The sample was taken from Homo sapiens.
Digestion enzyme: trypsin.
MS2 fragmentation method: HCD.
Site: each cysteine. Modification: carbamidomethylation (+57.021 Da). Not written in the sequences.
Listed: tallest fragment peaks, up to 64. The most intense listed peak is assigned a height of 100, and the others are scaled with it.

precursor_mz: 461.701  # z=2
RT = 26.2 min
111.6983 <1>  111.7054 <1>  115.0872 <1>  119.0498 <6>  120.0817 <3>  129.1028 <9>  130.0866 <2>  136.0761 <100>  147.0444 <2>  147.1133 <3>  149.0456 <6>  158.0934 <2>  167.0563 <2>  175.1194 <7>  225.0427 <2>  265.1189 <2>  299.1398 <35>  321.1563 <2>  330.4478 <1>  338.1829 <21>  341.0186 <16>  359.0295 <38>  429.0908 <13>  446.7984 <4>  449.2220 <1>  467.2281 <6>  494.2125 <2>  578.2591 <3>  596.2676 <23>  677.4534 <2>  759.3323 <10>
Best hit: YYEEYR [99%]
PTMs: none | Theoretical neutral mass: 921.3868 Da | Explained intensity: 64% | From protein: Tuftelin-interacting protein 11 (TFIP11, Q9UBB9) | Residues whose order the peaks leave open: none
Ion assignments: Imm-Y (136.08); y1-NH3 (158.09); y1 (175.12); a2 (299.14); y2-NH3 (321.16); y2 (338.18); y3 (467.23); y4-H2O (578.26); y4 (596.27); y5 (759.33)